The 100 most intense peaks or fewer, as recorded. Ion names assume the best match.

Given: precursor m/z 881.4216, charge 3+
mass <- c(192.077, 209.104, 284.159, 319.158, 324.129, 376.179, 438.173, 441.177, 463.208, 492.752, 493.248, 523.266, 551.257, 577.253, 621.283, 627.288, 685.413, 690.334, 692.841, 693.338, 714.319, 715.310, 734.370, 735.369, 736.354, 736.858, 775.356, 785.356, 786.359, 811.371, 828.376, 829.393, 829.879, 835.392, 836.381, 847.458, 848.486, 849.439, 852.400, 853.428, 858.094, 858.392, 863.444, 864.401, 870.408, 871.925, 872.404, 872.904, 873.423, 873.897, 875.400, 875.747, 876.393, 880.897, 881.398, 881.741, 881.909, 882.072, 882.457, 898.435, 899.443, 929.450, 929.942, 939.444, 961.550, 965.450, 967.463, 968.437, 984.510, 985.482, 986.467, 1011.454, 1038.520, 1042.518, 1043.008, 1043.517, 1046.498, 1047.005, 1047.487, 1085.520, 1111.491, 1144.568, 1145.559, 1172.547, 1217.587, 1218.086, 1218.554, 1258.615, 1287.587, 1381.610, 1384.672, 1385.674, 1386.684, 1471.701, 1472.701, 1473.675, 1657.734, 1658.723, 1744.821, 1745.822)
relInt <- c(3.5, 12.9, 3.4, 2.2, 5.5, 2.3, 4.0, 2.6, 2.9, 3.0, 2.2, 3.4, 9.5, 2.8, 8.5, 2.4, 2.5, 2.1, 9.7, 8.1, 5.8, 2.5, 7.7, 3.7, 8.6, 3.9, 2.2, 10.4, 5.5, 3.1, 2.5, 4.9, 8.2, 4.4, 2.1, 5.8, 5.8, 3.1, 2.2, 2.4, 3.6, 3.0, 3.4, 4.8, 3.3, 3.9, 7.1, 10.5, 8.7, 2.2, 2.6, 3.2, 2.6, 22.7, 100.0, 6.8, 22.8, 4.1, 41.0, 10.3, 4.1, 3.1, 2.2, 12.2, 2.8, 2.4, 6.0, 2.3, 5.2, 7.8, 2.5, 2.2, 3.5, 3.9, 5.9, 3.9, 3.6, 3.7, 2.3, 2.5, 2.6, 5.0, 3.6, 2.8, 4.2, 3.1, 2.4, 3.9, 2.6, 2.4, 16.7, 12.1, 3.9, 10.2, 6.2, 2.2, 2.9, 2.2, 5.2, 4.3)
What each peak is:
* 1384.672 = y13
* 209.104 = b2
* 1385.674 = y13 M+1
* 872.904 = y16^2
* 785.356 = b8
* 898.435 = b9
* 1471.701 = y14
* 692.841 = y13^2
* 551.257 = b6
* 736.354 = y14^2
* 621.283 = y6
* 829.879 = b16^2
* 693.338 = y13^2 M+1
* 985.482 = b10
* 734.370 = y7
* 1472.701 = y14 M+1
* 967.463 = b10-18
* 714.319 = b7
* 847.458 = y8
* 324.129 = b3
* 786.359 = b8 M+1
* 984.510 = y9
* 1744.821 = y16
* 829.393 = y15^2
* 864.401 = y16-17^2
* 1745.822 = y16 M+1
* 1217.587 = y23^2
* 899.443 = b9 M+1
* 438.173 = b5
* 1386.684 = y13 M+2
* 736.858 = y14^2 M+1
* 1047.005 = y19^2 M+1
* 735.369 = y7 M+1
* 1046.498 = y19^2
* 523.266 = a6
* 875.747 = p-17^3
* 929.450 = y17^2
* 1218.086 = y23^2 M+1
* 492.752 = y9^2
* 463.208 = y4
* 875.400 = p-18^3
* 376.179 = y3
* 493.248 = b10^2
* 319.158 = y2
Assignment: AHDGGIYAISWSPDSTHLLSASGD(cam)K
Posterior probability: 70%

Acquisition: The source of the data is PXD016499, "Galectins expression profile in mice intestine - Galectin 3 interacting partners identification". The sample comes from Mus musculus. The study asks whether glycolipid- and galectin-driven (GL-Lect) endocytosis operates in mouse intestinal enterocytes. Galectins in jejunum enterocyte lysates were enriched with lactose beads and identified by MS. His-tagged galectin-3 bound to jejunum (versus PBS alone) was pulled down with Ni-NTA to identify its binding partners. Recorded for this sample: strain: C57BL/6; material: jejunum enterocytes. The proteins were cleaved with trypsin. Precursor fragmentation: HCD.